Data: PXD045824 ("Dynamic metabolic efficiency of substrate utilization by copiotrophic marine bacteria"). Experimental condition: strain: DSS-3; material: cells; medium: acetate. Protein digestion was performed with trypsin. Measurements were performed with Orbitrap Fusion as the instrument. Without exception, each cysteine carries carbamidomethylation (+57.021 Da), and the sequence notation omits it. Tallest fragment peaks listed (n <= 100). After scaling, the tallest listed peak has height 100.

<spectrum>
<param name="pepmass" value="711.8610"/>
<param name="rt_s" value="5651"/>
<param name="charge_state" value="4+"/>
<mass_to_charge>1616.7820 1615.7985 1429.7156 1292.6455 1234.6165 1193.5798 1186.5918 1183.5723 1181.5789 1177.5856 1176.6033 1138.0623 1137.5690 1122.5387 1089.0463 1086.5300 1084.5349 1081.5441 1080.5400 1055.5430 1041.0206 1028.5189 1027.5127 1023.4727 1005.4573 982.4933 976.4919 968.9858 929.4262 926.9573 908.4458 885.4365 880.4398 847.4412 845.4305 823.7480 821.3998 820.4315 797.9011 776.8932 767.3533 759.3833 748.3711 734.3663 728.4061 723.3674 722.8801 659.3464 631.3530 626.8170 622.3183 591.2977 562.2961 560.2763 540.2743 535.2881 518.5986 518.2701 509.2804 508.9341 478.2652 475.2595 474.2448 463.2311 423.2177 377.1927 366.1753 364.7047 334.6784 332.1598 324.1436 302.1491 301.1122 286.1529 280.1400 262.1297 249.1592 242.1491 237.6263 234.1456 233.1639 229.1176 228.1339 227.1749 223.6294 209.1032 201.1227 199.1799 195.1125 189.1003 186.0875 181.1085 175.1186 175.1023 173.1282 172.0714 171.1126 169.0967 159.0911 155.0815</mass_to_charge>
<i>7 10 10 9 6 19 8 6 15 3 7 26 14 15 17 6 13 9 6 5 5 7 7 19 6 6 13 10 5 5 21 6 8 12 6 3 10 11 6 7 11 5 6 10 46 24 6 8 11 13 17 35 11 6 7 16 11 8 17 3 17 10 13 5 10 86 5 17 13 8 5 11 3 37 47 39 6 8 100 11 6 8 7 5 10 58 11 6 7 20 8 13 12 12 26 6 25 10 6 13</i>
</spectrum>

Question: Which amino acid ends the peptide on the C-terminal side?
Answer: K = lysine.

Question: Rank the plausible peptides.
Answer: HAAPPPPPVEHVWHVAVDGQTSGPFSK
Confidence in the match: almost certain

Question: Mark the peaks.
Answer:
ion	m/z
GP internal	155.0815
imm. W	159.0911
AP internal	169.0967
VA internal	171.1126
a2	181.1085
GQ internal	186.0875
b4++	189.1003
PP internal	195.1125
VE-CO internal	201.1227
b2	209.1032
VE internal	229.1176
y2	234.1456
b5++	237.6263
b3-H2O	262.1297
b3	280.1400
b6++	286.1529
DGQ internal	301.1122
GPF internal	302.1491
WH internal	324.1436
PFS internal	332.1598
b7++	334.6784
VEH internal	366.1753
b4	377.1927
PVEH internal	463.2311
b5	474.2448
y4	478.2652
b14+++	518.2701
y5	535.2881
HVWH internal	560.2763
PVEHV internal	562.2961
y6	622.3183
PPVEHV internal	659.3464
y7	723.3674
b14++	776.8932
y9	908.4458
b18++	968.9858
y10-H2O	1005.4573
y10	1023.4727
y20++	1089.0463
y11	1122.5387
y21++	1137.5690
y21++ isotope	1138.0623
y22-NH3++	1177.5856
y12	1193.5798
y23++	1234.6165
y13	1292.6455
y14	1429.7156
y15	1615.7985